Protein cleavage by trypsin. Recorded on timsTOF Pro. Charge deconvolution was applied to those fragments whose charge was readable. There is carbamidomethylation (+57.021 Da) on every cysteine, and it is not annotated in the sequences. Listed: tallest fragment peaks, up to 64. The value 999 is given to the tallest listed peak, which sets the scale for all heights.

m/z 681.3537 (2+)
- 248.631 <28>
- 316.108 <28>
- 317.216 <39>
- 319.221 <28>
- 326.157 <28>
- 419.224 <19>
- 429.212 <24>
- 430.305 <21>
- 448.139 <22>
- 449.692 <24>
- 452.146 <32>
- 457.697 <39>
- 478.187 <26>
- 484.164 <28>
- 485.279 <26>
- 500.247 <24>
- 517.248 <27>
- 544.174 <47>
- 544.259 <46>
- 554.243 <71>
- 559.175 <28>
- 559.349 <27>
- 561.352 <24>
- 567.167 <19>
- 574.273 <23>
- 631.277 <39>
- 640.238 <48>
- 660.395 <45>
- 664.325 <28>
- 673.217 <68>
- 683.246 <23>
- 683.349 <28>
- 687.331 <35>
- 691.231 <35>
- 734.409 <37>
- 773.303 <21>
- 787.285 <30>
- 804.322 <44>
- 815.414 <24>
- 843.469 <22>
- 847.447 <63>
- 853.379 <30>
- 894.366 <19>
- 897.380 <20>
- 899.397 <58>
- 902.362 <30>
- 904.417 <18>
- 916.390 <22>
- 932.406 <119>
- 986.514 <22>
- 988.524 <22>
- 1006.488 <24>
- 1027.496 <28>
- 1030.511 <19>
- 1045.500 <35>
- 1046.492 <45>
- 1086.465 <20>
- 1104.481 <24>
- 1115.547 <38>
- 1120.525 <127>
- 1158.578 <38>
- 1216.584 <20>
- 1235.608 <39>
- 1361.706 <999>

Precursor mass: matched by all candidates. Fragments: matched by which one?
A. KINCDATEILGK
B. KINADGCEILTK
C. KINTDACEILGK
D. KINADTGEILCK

A
The b and y ions that match come to 10 for A, 2 for B, 8 for C and 2 for D.

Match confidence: 99%
Ions assigned: y3 at 317.216; y4 at 430.305; b8-H2O 2+ at 457.697; y5 at 559.349; b5 at 631.277; y6 at 660.395; a8 at 904.417; b8 at 932.406; y9 at 1006.488; b9-H2O at 1027.496; b9 at 1045.500; y10 at 1120.525; b10 at 1158.578; y11-NH3 at 1216.584; precursor at 1361.706